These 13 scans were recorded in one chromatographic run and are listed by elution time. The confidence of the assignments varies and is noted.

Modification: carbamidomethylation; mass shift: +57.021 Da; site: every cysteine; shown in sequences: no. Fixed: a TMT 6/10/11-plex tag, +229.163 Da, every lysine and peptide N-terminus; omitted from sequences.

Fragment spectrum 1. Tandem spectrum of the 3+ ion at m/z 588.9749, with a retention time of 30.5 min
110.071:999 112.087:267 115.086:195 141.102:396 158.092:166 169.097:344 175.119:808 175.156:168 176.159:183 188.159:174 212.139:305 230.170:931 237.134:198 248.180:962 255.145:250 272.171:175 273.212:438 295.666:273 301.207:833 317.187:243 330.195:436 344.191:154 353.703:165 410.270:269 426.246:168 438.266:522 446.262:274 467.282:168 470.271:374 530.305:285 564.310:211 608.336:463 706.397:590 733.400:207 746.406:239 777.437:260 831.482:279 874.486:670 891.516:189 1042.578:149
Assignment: AHTS[+79.9663]PAPAPRPTPR (leaning); or AHT[+79.9663]SPAPAPRPTPR (doubtful)
Same sequence; the site is what is uncertain.
Source protein: Arf-GAP with Rho-GAP domain, ANK repeat and PH domain-containing protein 1 (ARAP1, Q96P48); Protein positions: 67-80
Assigned peaks (best match):
110.071 → immonium H
112.087 → immonium R-NH3
141.102 → int. PA-CO
158.092 → y1-NH3
169.097 → int. PA
175.119 → y1
230.170 → tag ion
255.145 → y2-NH3
272.171 → y2
273.212 → a1
301.207 → b1
353.703 → y6-NH3++
410.270 → a2
438.266 → b2
446.262 → y8++
470.271 → y4
530.305 → y10++
608.336 → b4-H3PO4
706.397 → y6-NH3
777.437 → y7-NH3
874.486 → y8-NH3
891.516 → y8
1042.578 → y10-NH3

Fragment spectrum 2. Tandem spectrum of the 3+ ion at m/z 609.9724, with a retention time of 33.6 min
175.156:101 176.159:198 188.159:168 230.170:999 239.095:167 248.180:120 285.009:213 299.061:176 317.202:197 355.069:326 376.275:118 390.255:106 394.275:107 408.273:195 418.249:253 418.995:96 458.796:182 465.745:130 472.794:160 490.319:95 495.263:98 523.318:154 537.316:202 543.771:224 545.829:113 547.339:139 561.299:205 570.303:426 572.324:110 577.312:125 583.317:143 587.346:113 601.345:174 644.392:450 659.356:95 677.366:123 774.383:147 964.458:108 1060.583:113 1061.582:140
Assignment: STPGSNRSS[+79.9663]PGNK picked at isotope +1 (leaning); or STPGSNRS[+79.9663]SPGNK picked at isotope +1 (doubtful); or STPGS[+79.9663]N[+0.9840]RSSPGNK (doubtful)
Assigned peaks (best match):
230.170 → tag ion
317.202 → b1
376.275 → y1
390.255 → a2
418.249 → b2
490.319 → y2
547.339 → y3
572.324 → b4
644.392 → y4
659.356 → b5

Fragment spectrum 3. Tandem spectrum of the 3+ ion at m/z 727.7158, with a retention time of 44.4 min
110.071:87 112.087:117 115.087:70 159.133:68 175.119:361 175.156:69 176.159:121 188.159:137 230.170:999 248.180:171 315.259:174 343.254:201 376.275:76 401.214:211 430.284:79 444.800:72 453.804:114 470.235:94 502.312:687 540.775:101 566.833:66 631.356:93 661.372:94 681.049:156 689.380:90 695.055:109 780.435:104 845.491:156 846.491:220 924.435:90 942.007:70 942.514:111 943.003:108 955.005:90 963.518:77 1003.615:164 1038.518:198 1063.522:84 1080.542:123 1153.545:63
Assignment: ISTKNEEPVRS[+79.9663]PER picked at isotope +1 (tentative)
Assigned peaks:
112.087 → immonium R-NH3
175.119 → y1
230.170 → tag ion
315.259 → a1
343.254 → b1
401.214 → y3
430.284 → b2
444.800 → b4++
470.235 → y4-H3PO4
540.775 → y9-H3PO4++
1080.542 → y9-H3PO4

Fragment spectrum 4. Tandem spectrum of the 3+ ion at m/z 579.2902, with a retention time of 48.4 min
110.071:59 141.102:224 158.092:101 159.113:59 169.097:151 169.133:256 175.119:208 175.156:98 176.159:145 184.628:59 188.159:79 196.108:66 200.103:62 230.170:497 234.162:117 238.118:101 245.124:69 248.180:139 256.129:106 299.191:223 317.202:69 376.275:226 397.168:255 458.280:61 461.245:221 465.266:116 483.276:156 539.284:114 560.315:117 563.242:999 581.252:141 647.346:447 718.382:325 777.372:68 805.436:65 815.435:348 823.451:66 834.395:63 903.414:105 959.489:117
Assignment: S[+79.9663]PSPVGSPASVAQSR (fairly confident); or SPS[+79.9663]PVGSPASVAQSR (doubtful)
Same sequence; the site is what is uncertain.
Modifications: phosphorylation on S1; Molecular formula: C67[13C]4H120N20[15N]O27P; Precursor error: -1.0 ppm; Source protein: AT-rich interactive domain-containing protein 1A (ARID1A, O14497); Protein positions: 696-710; Peptide ends: one end was not made by the enzyme; Stretches of unproven order: P2-S3, P4-V5, A12-S14
Assigned peaks (best match):
141.102 → int. PA-CO
158.092 → y1-NH3
169.097 → int. PA
175.119 → y1
200.103 → int. AQ
230.170 → tag ion
238.118 → int. SPA-H2O
245.124 → y2-NH3
256.129 → int. SPA
397.168 → b1
461.245 → y4
483.276 → b3-H3PO4
560.315 → y5
563.242 → b3-H2O
581.252 → b3
647.346 → y6
718.382 → y7
777.372 → b5
815.435 → y8
823.451 → b7-H3PO4
834.395 → b6
903.414 → b7-H2O
959.489 → y10

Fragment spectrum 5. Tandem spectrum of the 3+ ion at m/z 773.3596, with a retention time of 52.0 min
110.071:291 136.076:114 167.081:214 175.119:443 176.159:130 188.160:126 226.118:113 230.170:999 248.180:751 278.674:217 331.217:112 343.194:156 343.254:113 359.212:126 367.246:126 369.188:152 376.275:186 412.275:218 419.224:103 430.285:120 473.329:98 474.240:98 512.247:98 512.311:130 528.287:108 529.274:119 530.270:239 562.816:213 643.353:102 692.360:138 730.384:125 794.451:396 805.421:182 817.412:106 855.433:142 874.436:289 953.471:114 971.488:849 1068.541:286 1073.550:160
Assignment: LSPSTSGPHS[+79.9663]HDYLPQER picked at isotope +1 (doubtful); or LSPS[+79.9663]TSGPHSHDYLPQER picked at isotope +1 (doubtful); or LS[+79.9663]PSTSGPHSHDYLPQER picked at isotope +1 (doubtful); or LSPSTS[+79.9663]GPHSHDYLPQER picked at isotope +1 (doubtful)
Same sequence; the site is what is uncertain.
Assigned peaks (best match):
110.071 → immonium H
136.076 → immonium Y
175.119 → y1
230.170 → tag ion
343.254 → b1
412.275 → b2-H2O
430.285 → b2
512.247 → y4-NH3
529.274 → y4
805.421 → y6

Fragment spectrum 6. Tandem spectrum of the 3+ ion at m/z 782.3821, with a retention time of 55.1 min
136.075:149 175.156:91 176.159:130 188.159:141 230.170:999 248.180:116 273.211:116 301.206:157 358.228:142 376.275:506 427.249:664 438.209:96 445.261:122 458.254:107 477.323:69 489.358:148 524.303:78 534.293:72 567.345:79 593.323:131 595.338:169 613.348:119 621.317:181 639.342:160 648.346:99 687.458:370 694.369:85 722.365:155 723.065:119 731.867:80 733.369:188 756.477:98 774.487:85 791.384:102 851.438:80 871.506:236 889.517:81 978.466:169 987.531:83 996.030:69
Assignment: AGS[+79.9663]PAPS[+79.9663]NRLN[+0.9840]DSPTLK picked at isotope +1 (doubtful); or AGS[+79.9663]PAPS[+79.9663]N[+0.9840]RLNDSPTLK picked at isotope +1 (doubtful); or AGS[+79.9663]PAPS[+79.9663]NRLNDSPTLK picked at isotope +2 (doubtful); or AGSPAPS[+79.9663]NRLNDS[+79.9663]PTLK picked at isotope +2 (doubtful)
Source protein: Histone-lysine N-methyltransferase SETD2 (SETD2, Q9BYW2); Protein positions: 612-628
Assigned peaks (best match):
230.170 → tag ion
273.211 → a1
301.206 → b1
358.228 → b2
376.275 → y1
427.249 → b3-H3PO4
445.261 → y6++
489.358 → y2
524.303 → b4-H3PO4
595.338 → b5-H3PO4
687.458 → y4
756.477 → y5-H2O
774.487 → y5
871.506 → y6-H2O
889.517 → y6

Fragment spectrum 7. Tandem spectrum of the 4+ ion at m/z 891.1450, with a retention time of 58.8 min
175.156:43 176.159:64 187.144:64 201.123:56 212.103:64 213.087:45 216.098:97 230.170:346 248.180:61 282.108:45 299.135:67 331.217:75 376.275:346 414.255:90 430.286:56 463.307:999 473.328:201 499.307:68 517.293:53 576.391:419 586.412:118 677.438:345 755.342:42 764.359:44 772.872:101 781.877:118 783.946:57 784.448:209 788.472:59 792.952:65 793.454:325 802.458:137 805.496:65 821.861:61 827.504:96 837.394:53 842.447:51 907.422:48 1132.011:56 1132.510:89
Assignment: no peptide assigned

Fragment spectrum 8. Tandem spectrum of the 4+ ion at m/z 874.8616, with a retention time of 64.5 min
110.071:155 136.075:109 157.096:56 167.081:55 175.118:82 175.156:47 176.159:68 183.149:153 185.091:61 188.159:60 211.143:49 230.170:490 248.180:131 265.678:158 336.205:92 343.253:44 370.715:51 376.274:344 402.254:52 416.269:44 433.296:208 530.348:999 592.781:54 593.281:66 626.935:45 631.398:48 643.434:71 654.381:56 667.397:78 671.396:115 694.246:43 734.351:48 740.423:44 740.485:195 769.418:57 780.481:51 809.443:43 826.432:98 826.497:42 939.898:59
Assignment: GRLDS[+79.9663]SEM[+15.9949]DHS[+79.9663]ENEDYTMSS[+79.9663]PLPGK (doubtful); or GRLDS[+79.9663]SEM[+15.9949]DHSENEDYTMS[+79.9663]S[+79.9663]PLPGK (doubtful); or GRLDS[+79.9663]S[+79.9663]EM[+15.9949]DHSENEDYTMSS[+79.9663]PLPGK (doubtful); or GRLDS[+79.9663]SEM[+15.9949]DHSENEDYT[+79.9663]MSS[+79.9663]PLPGK (doubtful)
Same sequence; the site is what is uncertain.
Assigned peaks (best match):
110.071 → immonium H
136.075 → immonium Y
183.149 → int. PL-CO
211.143 → int. PL
230.170 → tag ion
265.678 → y3++
336.205 → b4++
370.715 → b5-H3PO4++
376.274 → y1
416.269 → y2-NH3
433.296 → y2
530.348 → y3
643.434 → y4
654.381 → b4-NH3
671.396 → b4
740.423 → b5-H3PO4
740.485 → y5

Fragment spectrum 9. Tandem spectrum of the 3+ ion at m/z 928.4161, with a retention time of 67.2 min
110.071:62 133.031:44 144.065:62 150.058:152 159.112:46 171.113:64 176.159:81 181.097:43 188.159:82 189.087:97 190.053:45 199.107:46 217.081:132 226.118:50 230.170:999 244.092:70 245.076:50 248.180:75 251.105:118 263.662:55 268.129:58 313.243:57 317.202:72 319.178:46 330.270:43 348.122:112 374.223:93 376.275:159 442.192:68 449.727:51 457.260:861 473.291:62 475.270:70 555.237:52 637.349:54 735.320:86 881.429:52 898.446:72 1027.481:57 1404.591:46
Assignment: SGT[+79.9663]PTQDEMMDKPTSSSVDTM (leaning)
Assigned peaks:
150.058 → y1
230.170 → tag ion
251.105 → y2
317.202 → b1
348.122 → y3-H2O
374.223 → b2
442.192 → int. PTQD
457.260 → b3-H3PO4
555.237 → b3
735.320 → b5-H2O
881.429 → b12-H3PO4++
898.446 → b7-H3PO4
1027.481 → b8-H3PO4
1404.591 → b11-H3PO4

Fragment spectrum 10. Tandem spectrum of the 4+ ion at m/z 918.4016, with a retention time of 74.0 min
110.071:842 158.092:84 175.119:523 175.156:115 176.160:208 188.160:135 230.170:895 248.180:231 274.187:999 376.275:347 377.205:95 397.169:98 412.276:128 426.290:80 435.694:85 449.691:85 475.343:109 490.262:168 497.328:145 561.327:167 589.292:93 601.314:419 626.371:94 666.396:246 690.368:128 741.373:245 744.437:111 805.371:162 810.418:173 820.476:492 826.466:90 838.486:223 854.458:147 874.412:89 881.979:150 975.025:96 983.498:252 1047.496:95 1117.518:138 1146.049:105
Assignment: AGQDM[+15.9949]GLEHGFEKPLDS[+79.9663]AMS[+79.9663]AEEDTDVR picked at isotope +1 (tentative)
Assigned peaks:
110.071 → immonium H
158.092 → y1-NH3
175.119 → y1
230.170 → tag ion
274.187 → y2
490.262 → y4
601.314 → b4
741.373 → b6-CH4SO
805.371 → b6
854.458 → b7-CH4SO
983.498 → b8-CH4SO
1047.496 → b8

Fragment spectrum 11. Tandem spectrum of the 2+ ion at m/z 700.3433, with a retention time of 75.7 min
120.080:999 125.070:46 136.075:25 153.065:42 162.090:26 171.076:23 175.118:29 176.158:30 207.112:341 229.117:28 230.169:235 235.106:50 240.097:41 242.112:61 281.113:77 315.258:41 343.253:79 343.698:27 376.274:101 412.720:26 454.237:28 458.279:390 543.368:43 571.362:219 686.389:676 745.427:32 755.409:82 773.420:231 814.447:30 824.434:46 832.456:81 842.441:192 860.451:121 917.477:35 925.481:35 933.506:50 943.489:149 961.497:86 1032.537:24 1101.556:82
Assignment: LDLDSSTASFD (confident)
Modifications: only the fixed ones; Molecular formula: C57[13C]4H95N12[15N]O24; Precursor error: +0.2 ppm; Source protein: Golgin subfamily A member 4 (GOLGA4, Q13439); Protein positions: 105-115; Peptide ends: one end was not made by the enzyme; Stretches of unproven order: F10-D11
Assigned peaks:
120.080 → immonium F
207.112 → int. SF-CO
229.117 → int. DL
230.169 → tag ion
235.106 → int. SF
281.113 → y2
315.258 → a1
343.253 → b1
458.279 → b2
543.368 → a3
571.362 → b3
686.389 → b4
745.427 → a5
755.409 → b5-H2O
773.420 → b5
832.456 → a6
842.441 → b6-H2O
860.451 → b6
933.506 → a7
943.489 → b7-H2O
961.497 → b7
1032.537 → b8
1101.556 → b9-H2O

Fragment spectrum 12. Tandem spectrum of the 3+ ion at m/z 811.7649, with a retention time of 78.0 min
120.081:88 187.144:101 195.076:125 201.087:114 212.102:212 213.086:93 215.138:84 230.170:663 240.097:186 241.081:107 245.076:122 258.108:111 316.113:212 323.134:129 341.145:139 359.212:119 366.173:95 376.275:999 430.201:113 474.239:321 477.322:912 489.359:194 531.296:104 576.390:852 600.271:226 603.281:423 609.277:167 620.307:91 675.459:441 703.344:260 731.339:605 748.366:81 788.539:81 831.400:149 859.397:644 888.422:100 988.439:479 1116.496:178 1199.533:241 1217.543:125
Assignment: EDEQQEQTIAEDLVVTK (confident)
Modifications: only the fixed ones; Molecular formula: C98[13C]8H175N23[15N]2O39; Precursor error: +1.7 ppm; Source protein: Proliferation-associated protein 2G4 (PA2G4, Q9UQ80); Protein positions: 4-20; Peptide ends: one end was not made by the enzyme; Stretches of unproven order: I9-D12
Assigned peaks:
187.144 → int. TI-CO
201.087 → int. AE
215.138 → int. TI
230.170 → tag ion
240.097 → int. EQ-H2O
245.076 → int. DE
258.108 → int. EQ
316.113 → int. AED
359.212 → b1
376.275 → y1
474.239 → b2
477.322 → y2
576.390 → y3
603.281 → b3
675.459 → y4
703.344 → a4
731.339 → b4
788.539 → y5
831.400 → a5
859.397 → b5
988.439 → b6
1116.496 → b7
1199.533 → b8-H2O
1217.543 → b8

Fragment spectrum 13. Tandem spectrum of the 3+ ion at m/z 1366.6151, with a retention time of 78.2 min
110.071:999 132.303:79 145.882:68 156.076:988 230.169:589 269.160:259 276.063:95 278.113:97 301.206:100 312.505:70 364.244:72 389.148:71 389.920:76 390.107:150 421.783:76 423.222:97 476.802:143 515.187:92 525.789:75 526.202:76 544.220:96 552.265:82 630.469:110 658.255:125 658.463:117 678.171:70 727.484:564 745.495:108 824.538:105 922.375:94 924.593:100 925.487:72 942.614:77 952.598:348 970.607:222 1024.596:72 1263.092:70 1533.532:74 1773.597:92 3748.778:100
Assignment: AKS[+79.9663]PQPPVEEEDEHFDDTVVCLDTYNCDLH (fairly confident)
Modifications: phosphorylation on S3; Molecular formula: C167[13C]8H264N41[15N]2O64PS2; Precursor error: +3.0 ppm; Source protein: Heterogeneous nuclear ribonucleoprotein U (HNRNPU, Q00839); Protein positions: 269-298; Peptide ends: one end was not made by the enzyme; Stretches of unproven order: S3-Q5, P6-D23, T24-Y25, C27-D28
Assigned peaks:
110.071 → immonium H
156.076 → y1
230.169 → tag ion
269.160 → y2
276.063 → int. CD
278.113 → int. YN
301.206 → b1
364.244 → b3-H3PO4++
389.148 → int. CLD
390.107 → int. NCD
423.222 → int. PPVE
476.802 → b5-H3PO4++
515.187 → int. HFDD
525.789 → b5++
526.202 → y4-H2O
544.220 → y4
552.265 → int. PPVEE
630.469 → a2
658.255 → y5
658.463 → b2
727.484 → b3-H3PO4
824.538 → b4-H3PO4
922.375 → y7
952.598 → b5-H3PO4

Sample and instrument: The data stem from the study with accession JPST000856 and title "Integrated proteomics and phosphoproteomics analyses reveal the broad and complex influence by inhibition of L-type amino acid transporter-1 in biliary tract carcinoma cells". The biological source of the sample is Homo sapiens. Conditions of this sample: strain: KKU-213; material: biliary tract cancer cells; extract: IMAC phosphopeptide enrichment. Protease: trypsin. MS used: Q Exactive.